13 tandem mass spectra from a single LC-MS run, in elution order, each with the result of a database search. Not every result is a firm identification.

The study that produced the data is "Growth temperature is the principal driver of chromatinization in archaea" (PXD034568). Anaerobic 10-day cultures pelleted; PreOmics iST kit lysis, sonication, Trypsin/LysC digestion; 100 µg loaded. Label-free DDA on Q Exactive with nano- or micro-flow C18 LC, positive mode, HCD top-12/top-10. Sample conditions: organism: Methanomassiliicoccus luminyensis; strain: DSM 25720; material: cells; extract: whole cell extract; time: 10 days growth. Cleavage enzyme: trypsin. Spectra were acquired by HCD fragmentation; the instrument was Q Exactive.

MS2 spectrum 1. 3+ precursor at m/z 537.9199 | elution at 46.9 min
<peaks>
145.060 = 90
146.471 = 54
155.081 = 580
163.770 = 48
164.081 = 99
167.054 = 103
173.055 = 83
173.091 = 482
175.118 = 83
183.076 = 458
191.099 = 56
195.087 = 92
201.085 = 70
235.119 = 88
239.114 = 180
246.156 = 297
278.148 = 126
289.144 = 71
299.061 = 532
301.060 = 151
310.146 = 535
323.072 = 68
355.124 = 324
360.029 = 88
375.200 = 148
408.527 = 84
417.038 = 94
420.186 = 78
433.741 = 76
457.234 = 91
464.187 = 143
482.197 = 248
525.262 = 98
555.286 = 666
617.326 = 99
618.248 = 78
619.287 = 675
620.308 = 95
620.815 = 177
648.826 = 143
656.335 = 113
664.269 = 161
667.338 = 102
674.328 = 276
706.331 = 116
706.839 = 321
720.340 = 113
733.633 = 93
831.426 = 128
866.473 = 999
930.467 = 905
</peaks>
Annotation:
173.091  a2+
175.118  y1+
183.076  b2-H2O+
201.085  b2+
310.146  y5++
355.124  b4-H2O+
525.262  y9-H2O++
619.287  y5+
620.308  y11++
648.826  y12++
664.269  b7-H2O+
706.331  y13++
720.340  y6+
930.467  y8+
Best candidate: EAN[Deamidated]GATHPLTPMESR, strong
Mass error: +1.2 ppm | Precursor neutral mass: 1610.738 Da

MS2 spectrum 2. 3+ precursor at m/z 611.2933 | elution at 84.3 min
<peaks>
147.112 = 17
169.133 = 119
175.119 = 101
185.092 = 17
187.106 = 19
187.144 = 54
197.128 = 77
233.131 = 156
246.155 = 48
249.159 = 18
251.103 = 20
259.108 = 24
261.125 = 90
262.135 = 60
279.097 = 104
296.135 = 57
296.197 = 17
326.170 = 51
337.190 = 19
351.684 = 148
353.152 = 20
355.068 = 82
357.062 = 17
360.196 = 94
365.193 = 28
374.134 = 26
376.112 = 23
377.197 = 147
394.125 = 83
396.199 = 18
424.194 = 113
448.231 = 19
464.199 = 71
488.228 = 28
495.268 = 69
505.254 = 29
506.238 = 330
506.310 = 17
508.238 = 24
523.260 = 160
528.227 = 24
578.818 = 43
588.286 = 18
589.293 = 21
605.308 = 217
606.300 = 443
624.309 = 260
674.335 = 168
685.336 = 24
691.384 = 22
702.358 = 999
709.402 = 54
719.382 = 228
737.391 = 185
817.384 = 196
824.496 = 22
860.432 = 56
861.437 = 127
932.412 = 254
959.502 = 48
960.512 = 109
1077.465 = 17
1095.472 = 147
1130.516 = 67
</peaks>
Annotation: no ion series assigned
Best candidate: unidentified
Precursor neutral mass: 1830.858 Da

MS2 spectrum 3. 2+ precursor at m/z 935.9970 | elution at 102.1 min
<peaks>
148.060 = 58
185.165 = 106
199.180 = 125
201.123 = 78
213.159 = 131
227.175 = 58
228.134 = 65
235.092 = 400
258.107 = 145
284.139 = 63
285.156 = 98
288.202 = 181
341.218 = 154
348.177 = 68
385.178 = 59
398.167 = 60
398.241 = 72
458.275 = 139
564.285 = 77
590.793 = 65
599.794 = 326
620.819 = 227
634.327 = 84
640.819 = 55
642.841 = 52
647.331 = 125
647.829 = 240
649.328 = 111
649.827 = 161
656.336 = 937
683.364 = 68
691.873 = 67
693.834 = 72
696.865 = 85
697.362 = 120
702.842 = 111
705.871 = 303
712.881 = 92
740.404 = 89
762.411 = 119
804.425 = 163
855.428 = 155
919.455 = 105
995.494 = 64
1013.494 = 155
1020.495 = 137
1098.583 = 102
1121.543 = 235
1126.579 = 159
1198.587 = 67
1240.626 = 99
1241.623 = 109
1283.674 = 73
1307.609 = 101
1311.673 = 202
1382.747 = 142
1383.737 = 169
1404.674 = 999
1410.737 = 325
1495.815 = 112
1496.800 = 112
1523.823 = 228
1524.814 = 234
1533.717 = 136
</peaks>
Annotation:
148.060  y1+
185.165  internal VL-CO
199.180  internal LI-CO
201.123  b2+
213.159  internal VL
227.175  internal LI
228.134  internal IN
235.092  y2+
285.156  internal NAV
348.177  y3+
398.167  internal PGQD
398.241  internal INAV
458.275  b4+
620.819  b12++
647.331  b13-H2O++
647.829  b13-NH3++
656.336  b13++
696.865  b14-H2O++
697.362  b14-NH3++
705.871  b14++
740.404  b7+
762.411  b15++
855.428  b8+
995.494  b10-H2O+
1013.494  b10+
1098.583  a11+
1126.579  b11+
1240.626  b12+
1241.623  y12-H2O+
1283.674  a13+
1311.673  b13+
1410.737  b14+
1495.815  a15+
1523.823  b15+
1524.814  b15+ isotope
Best candidate: VTSR[Methyl]PGQDGTINAVLISE, strong
Mass error: -0.1 ppm | Protein: Small ribosomal subunit protein eS8 (rps8e, R9T5M8) | Precursor neutral mass: 1869.979 Da

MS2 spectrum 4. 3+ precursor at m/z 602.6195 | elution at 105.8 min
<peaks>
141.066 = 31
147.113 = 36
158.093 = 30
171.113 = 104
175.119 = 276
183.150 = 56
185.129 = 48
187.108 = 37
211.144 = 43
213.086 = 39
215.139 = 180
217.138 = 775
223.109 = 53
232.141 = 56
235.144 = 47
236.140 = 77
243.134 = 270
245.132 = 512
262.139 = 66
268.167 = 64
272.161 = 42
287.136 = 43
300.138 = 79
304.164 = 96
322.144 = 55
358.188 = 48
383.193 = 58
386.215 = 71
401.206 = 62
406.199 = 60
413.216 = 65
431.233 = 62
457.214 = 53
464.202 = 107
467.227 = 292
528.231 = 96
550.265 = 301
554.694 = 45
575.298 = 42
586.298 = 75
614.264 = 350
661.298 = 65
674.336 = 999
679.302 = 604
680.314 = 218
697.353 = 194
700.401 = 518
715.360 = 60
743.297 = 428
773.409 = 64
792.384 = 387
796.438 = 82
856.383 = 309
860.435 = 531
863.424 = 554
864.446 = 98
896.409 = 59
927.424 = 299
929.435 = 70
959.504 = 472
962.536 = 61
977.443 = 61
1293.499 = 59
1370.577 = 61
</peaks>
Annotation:
158.093  y1-NH3+
171.113  b2+
175.119  y1+
272.161  b3+
287.136  y2-NH3+
304.164  y2+
383.193  b4-H2O+
401.206  b4+
467.227  y3+
550.265  y4-CH4SO+
614.264  y4+
679.302  y5-CH4SO+
697.353  b7-H2O+
715.360  b7+
743.297  y5+
856.383  y6+
863.424  y7-CH4SO+
927.424  y7+
Best candidate: LGTEINSYALEM[Oxidation]YER selected as M+1, very strong
Protein: McrA (mcrA, G3EKH7) | Precursor neutral mass: 1804.837 Da (M+1 peak)

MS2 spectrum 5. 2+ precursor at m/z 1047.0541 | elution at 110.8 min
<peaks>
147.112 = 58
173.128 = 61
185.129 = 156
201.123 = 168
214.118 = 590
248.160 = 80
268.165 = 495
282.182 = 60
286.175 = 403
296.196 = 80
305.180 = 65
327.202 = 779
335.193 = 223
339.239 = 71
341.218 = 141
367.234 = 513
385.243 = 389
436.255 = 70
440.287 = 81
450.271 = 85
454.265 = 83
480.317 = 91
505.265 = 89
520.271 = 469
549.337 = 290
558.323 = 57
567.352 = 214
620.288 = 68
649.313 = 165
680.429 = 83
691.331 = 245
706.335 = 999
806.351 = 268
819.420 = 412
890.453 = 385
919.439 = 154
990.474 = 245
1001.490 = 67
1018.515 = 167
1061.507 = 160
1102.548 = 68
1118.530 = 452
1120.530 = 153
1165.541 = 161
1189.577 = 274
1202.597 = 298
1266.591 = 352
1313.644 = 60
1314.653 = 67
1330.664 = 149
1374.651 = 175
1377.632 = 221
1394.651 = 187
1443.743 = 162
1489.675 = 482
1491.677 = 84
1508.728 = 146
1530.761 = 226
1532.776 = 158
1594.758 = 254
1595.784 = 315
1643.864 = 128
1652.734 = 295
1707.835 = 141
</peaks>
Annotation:
147.112  y1+
173.128  internal TV-CO
185.129  b2+
201.123  internal TV
248.160  y2+
268.165  b3-H2O+
286.175  b3+
335.193  y3+
367.234  b4-H2O+
385.243  b4+
480.317  b5-H2O+
520.271  y5+
567.352  b6-H2O+
649.313  y6+
680.429  b7-H2O+
706.335  y7+
819.420  y8+
1165.541  y11+
1266.591  y12+
1377.632  y13-H2O+
1491.677  y14-NH3+
1508.728  y14+
Best candidate: ALTVLSLETMQSLGQ[Deamidated]GQSTK, strong
Mass error: +10.2 ppm | Precursor neutral mass: 2092.094 Da

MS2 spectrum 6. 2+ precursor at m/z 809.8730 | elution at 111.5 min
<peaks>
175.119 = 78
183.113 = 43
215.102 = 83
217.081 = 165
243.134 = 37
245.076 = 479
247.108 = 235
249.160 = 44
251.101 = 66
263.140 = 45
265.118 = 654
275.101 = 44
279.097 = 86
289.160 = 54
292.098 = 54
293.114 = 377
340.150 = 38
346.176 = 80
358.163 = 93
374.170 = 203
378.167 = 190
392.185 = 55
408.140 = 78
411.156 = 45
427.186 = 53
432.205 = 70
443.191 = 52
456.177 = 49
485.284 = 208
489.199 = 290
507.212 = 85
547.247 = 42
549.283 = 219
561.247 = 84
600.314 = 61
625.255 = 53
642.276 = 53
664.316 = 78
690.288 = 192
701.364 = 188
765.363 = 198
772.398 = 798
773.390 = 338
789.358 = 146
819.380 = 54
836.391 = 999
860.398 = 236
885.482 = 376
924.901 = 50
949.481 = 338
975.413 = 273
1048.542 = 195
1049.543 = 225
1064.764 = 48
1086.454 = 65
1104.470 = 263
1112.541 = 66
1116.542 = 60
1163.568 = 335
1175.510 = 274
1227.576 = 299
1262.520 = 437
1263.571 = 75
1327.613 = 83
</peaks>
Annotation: no ion series assigned
Best candidate: unknown
Precursor neutral mass: 1617.731 Da

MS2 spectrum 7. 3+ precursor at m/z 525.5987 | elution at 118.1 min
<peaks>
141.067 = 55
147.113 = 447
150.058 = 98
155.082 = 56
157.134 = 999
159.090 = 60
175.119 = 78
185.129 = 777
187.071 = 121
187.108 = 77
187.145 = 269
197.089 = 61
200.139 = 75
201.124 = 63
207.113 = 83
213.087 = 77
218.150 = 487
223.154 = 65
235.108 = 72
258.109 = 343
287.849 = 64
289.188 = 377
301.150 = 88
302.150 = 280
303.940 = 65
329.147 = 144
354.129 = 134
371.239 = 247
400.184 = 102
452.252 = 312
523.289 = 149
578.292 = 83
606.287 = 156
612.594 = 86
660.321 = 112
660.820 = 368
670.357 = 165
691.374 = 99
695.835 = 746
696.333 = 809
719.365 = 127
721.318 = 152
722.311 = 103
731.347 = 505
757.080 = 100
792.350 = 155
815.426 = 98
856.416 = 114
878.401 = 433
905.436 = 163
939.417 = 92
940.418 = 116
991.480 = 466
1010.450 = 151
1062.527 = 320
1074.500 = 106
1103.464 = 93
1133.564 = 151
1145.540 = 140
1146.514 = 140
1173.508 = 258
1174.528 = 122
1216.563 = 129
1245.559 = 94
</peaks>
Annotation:
147.113  y1+
157.134  a2+
185.129  b2+
187.071  internal GE
200.139  y2-H2O+
201.124  y2-NH3+
207.113  internal AY-CO
218.150  y2+
235.108  internal AY
258.109  internal AGE
289.188  y3+
329.147  internal AAGE
452.252  y4+
523.289  y5+
660.321  y13++
670.357  y6+
695.835  y14++
696.333  y14++ isotope
731.347  y15++
878.401  y8+
905.436  b10+
991.480  y9+
1062.527  y10+
1133.564  y11+
Best candidate: LAAGEAAIADFAYAAK with a sodium ion in place of a proton (+21.982 Da) (unlocalised), strong
Precursor neutral mass: 1573.774 Da

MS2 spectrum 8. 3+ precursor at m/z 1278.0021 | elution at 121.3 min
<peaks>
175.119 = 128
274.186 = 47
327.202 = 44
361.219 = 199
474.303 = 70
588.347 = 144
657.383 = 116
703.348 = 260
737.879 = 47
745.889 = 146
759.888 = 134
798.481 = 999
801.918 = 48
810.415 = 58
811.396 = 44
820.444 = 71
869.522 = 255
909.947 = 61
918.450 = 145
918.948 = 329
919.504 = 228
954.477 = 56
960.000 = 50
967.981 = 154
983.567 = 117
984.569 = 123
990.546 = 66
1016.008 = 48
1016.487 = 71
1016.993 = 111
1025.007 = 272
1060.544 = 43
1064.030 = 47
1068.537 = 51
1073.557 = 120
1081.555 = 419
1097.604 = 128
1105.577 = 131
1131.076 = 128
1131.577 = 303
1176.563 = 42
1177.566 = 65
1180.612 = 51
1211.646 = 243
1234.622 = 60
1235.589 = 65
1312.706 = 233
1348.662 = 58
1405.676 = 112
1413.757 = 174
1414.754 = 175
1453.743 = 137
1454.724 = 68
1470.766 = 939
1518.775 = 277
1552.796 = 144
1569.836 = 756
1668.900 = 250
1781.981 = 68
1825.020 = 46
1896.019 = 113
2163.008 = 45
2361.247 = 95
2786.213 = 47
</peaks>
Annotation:
175.119  y1+
274.186  y2+
327.202  internal VNL
361.219  y3+
474.303  y4+
588.347  y5+
657.383  b6+
798.481  y7+
820.444  b7+
869.522  y8+
909.947  b17-H2O++
918.948  b17++
919.504  b8+
983.567  y9+
984.569  y9+ isotope
990.546  b9+
1016.487  b19-H2O++
1016.993  b19-NH3++
1097.604  y10+
1105.577  b10+
1131.577  b21++
1211.646  y11+
1234.622  b11+
1312.706  y12+
1413.757  y13+
1414.754  y13+ isotope
1453.743  y14-NH3+
1470.766  y14+
1552.796  y15-NH3+
1569.836  y15+
1668.900  y16+
1781.981  y17+
1896.019  y18+
Best candidate: GVLIHHYVADEDGITTDVNLVVGTTNNNAPINLSVR selected as M+1, strong
Protein: Methyl-viologen-reducing hydrogenase subunit A (MMINT_04840, R9T889) | Precursor neutral mass: 3830.984 Da (M+1 peak)

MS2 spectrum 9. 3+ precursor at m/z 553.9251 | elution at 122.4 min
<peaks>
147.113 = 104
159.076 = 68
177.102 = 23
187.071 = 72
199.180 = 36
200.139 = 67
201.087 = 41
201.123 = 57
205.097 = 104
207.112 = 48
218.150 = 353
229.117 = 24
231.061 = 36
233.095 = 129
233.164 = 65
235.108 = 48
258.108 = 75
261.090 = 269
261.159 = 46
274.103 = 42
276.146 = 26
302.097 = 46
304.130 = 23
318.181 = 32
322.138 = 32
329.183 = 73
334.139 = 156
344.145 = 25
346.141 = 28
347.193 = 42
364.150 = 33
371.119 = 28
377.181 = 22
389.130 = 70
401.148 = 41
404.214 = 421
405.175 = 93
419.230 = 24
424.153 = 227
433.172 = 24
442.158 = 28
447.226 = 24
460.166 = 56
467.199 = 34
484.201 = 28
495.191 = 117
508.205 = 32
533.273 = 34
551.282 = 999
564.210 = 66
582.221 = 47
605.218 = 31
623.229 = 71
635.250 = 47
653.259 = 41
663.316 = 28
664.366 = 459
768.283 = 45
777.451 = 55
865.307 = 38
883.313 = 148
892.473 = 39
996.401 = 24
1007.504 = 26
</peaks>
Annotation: no ion series assigned
Best candidate: no reliable match
Precursor neutral mass: 1658.753 Da

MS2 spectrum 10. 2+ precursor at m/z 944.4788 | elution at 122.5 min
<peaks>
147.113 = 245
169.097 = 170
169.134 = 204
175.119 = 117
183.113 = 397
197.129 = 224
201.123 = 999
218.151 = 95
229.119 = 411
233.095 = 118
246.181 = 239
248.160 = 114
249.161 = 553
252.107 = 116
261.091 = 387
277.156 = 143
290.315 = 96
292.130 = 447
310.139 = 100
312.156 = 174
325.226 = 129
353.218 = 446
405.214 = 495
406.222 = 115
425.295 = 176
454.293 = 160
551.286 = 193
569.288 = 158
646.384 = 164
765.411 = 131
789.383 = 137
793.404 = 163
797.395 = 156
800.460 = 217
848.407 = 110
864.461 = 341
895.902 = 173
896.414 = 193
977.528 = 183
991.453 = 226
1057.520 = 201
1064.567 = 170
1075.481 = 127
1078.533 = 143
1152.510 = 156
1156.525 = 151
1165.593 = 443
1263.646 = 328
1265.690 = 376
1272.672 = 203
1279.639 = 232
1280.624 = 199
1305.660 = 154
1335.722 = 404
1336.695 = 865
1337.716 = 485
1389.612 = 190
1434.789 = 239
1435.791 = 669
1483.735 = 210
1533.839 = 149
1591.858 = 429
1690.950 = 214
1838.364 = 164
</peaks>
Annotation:
147.113  y1+
246.181  y2+
249.161  a2+
277.156  b2+
405.214  b3+
646.384  y6+
797.395  y15-H2O++
864.461  y8+
977.528  y9+
1064.567  y10+
1165.593  y11+
1279.639  y12+
1336.695  y13+
1483.735  y14+
Best candidate: IYQFGNTSLSMATDIVK, very strong
Mass error: -0.9 ppm | Precursor neutral mass: 1886.943 Da | Specificity: one end was not made by the enzyme

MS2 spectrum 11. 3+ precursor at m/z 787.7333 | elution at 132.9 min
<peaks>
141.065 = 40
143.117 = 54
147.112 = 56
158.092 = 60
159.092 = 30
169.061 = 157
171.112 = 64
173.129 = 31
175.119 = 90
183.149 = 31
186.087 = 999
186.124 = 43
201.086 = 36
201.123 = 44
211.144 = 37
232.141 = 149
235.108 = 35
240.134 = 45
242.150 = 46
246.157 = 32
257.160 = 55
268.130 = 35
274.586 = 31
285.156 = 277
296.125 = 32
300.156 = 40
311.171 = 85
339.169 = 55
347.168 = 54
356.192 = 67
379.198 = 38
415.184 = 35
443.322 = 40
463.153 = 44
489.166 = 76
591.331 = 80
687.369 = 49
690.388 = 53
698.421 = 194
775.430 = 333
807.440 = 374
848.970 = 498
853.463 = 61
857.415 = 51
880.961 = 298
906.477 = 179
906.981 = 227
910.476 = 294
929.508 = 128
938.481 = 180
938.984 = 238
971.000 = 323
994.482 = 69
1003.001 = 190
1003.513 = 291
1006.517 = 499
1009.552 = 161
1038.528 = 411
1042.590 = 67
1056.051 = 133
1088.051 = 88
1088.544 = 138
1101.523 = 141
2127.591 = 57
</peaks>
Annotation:
147.112  y1+
158.092  a2+
169.061  b2-NH3+
186.087  b2+
257.160  a3+
268.130  b3-NH3+
285.156  b3+
300.156  internal LDA
853.463  b9+
994.482  y8-NH3+
1006.517  y18-CH4SO++
1038.528  y18++
1056.051  y19-CH4SO++
1088.051  y19++
1088.544  y19++ isotope
Best candidate: ANVTLGSPLDAFYRVNNFSM[Oxidation]K selected as M+1, weak
Precursor neutral mass: 2360.178 Da (M+1 peak)

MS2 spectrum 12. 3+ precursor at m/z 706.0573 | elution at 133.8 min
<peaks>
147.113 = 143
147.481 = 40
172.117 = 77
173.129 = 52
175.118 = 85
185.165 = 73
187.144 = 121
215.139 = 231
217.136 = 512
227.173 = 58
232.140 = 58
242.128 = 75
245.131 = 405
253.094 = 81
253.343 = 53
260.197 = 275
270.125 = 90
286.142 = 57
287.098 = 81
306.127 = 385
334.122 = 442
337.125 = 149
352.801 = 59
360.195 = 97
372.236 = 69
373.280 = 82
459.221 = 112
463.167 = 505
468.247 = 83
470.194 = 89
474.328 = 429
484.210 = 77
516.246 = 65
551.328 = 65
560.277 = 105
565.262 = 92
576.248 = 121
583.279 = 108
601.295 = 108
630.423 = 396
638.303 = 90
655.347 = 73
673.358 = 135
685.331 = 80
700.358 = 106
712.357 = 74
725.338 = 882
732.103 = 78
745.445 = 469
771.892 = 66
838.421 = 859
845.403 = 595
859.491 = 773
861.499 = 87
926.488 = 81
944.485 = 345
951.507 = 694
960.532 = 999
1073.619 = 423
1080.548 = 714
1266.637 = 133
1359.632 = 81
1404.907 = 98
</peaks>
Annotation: no ion series assigned
Best candidate: unknown
Precursor neutral mass: 2115.150 Da

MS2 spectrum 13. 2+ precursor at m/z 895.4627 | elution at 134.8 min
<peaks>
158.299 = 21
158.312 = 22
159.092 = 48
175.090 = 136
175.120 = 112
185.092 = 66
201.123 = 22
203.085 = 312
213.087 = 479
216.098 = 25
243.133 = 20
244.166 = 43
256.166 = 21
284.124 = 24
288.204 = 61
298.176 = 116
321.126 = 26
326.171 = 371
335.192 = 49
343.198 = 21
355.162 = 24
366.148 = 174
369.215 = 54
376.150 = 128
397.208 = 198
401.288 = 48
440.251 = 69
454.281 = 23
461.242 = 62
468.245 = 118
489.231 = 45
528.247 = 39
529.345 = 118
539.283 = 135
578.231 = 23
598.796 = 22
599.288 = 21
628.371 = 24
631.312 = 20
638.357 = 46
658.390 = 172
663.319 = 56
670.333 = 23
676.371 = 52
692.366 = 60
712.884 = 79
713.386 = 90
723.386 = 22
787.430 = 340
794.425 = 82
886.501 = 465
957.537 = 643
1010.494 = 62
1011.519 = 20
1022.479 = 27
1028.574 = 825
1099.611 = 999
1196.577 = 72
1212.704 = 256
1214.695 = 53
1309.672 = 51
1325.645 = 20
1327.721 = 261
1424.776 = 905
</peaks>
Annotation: no ion series assigned
Best candidate: unassigned
Precursor neutral mass: 1788.911 Da